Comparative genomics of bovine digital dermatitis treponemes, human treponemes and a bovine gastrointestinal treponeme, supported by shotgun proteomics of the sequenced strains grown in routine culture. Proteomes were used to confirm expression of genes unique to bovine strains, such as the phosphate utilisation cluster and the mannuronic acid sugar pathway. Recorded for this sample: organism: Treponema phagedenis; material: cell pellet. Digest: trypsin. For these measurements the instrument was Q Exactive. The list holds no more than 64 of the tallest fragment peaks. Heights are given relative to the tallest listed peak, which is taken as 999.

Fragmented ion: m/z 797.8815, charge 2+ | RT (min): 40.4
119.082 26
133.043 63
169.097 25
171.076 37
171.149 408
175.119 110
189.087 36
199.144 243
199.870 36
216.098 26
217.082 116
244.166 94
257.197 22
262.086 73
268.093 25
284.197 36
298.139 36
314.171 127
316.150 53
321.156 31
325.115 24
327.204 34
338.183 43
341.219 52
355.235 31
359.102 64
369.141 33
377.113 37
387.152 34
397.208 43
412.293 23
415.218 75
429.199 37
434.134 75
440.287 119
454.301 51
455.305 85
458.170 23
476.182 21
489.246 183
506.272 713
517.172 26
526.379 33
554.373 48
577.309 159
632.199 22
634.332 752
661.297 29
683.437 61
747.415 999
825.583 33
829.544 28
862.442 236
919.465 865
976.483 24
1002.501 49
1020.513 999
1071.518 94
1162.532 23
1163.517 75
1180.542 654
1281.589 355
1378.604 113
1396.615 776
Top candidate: VVDTC(+57.02)TGDLGAPAYR
Match confidence: confident, 99%
Mods: carbamidomethylation on C5 | Calculated mass: 1593.7457 Da | Error: +1.7 ppm | Intensity explained: 87% | Cleavages seen: 12 of 14 | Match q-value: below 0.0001 | Order not fixed by the main ion series: P12-A13
Assigned peaks:
- 175.119: y1
- 338.183: y2
- 506.272: y4
- 577.309: y5
- 634.332: y6
- 747.415: y7
- 862.442: y8
- 919.465: y9
- 1020.513: y10
- 1180.542: y11
- 1281.589: y12
- 1396.615: y13
- 199.144: b2
- 314.171: b3
- 415.218: b4
- 321.156: y2-NH3
- 489.246: y4-NH3
- 1002.501: y10-H2O
- 1162.532: y11-H2O
- 1163.517: y11-NH3
- 1378.604: y13-H2O
- 397.208: b4-H2O
- 171.149: a2
- 169.097: int. AP
- 189.087: int. DT-CO
- 217.082: int. DT
- 262.086: int. TC(+57.02)
- 298.139: int. VDT-H2O
- 316.150: int. VDT
- 359.102: int. DTC(+57.02)-H2O
- 377.113: int. DTC(+57.02)
- 434.134: int. C(+57.02)TGD
- 476.182: int. VDTC(+57.02)
- 133.043: immonium C(cam)